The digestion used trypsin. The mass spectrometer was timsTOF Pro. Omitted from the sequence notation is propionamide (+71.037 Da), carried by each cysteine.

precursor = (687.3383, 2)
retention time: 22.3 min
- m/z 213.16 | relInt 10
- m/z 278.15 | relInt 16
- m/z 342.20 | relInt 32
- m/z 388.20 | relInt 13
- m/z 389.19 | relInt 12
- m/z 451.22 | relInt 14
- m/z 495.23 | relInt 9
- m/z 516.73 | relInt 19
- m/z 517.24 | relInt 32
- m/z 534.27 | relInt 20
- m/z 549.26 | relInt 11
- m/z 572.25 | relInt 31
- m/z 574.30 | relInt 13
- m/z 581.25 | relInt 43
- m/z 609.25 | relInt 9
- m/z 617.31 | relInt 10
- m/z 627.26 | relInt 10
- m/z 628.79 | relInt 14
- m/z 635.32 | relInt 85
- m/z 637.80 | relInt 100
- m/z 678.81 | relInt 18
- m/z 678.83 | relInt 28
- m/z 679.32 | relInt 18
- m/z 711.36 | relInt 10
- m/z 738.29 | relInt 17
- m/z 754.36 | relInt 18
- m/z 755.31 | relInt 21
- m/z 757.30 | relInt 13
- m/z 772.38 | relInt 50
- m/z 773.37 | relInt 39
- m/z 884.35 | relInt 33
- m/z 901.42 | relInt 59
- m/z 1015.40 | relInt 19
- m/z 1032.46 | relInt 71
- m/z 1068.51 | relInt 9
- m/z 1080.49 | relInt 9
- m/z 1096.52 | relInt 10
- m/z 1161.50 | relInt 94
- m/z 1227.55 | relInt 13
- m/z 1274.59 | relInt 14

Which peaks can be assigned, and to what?
278.15 = y2, 534.27 = y4, 635.32 = y5, 772.38 = y6, 901.42 = y7, 451.22 = y7^2, 1032.46 = y8, 516.73 = y8^2, 1161.50 = y9, 581.25 = y9^2, 1274.59 = y10, 637.80 = y10^2, 213.16 = b2, 342.20 = b3, 1096.52 = b9, 1227.55 = b10, 388.20 = y3-18, 389.19 = y3-17, 517.24 = y4-17, 617.31 = y5-18, 754.36 = y6-18, 572.25 = y9-18^2, 628.79 = y10-18^2, 678.81 = precursor-17^2, 495.23 = int. HTQQ, 679.32 = precursor-17^2 iso1

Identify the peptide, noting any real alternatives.
1. VLEMEHTQQMK [almost certain]